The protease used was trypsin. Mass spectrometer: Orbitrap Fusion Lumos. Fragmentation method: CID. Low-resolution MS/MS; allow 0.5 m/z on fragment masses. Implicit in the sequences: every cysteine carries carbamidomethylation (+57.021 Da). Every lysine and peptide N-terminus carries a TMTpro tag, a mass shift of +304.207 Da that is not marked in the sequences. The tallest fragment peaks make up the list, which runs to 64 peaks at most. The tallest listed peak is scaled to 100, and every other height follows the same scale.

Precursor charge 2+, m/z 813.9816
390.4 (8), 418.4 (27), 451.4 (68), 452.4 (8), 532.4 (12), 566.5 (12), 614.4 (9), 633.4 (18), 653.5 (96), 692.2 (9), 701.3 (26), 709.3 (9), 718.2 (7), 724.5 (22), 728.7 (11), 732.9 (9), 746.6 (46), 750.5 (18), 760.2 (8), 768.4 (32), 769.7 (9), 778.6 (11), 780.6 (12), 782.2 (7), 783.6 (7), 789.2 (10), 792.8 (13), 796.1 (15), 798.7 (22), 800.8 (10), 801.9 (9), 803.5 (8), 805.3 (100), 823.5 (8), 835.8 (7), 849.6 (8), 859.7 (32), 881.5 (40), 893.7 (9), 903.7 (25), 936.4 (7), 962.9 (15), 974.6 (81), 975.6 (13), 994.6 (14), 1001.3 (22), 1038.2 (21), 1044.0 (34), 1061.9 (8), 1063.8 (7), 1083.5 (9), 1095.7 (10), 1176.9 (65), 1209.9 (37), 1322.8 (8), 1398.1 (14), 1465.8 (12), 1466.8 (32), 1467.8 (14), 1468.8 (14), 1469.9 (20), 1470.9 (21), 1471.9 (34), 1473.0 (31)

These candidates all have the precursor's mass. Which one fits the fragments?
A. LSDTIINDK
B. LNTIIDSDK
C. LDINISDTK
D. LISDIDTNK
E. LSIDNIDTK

LNTIIDSDK, candidate B. Matching b and y ions: 6 for A, 16 for B, 5 for C, 4 for D and 6 for E.

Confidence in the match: 99%
Identified fragments:
390.4: a1
418.4: b1
451.4: y1
452.4: y1 isotope
532.4: b2
566.5: y2
633.4: b3
653.5: y3
746.6: b4
750.5: y4-H2O
768.4: y4
805.3: precursor-H2O^2
859.7: b5
881.5: y5
974.6: b6
975.6: b6 isotope
994.6: y6
1095.7: y7
1176.9: b8
1209.9: y8